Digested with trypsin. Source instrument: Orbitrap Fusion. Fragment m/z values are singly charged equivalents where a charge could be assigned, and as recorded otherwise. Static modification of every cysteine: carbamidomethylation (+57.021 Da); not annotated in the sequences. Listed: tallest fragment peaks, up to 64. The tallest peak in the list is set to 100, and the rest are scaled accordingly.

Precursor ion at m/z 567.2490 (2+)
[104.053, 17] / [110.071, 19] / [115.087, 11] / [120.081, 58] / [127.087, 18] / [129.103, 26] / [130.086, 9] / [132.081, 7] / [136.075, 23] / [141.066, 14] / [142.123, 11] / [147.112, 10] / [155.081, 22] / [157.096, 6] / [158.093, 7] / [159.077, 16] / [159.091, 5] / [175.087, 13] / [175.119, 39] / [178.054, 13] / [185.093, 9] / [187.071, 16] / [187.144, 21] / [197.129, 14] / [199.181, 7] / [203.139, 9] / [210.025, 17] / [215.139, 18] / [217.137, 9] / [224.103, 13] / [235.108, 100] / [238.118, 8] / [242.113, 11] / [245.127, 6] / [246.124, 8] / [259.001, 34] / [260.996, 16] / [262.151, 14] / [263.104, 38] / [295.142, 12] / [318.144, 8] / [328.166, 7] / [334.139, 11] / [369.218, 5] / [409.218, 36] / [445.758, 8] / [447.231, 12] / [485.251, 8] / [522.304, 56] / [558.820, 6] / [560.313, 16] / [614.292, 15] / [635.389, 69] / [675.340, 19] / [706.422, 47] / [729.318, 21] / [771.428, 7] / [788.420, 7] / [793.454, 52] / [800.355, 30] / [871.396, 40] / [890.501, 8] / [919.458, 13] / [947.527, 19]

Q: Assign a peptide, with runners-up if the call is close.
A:
1) DFAADEYFR (0.99)

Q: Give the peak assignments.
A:
y1+	175.12
y3+	485.25
y4+	614.29
y5+	729.32
y6+	800.36
y7+	871.40
b2+	263.10
b3+	334.14
y1-NH3+	158.09
a2+	235.11
imm F	120.08
imm Y	136.08

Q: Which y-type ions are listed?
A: y1, y3, y4, y5, y6 and y7.

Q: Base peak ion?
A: The peak at m/z 235.108 comes from a2+, that is, the first 2 residues (DF), charge 1+, minus CO.

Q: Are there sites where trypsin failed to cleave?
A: None present.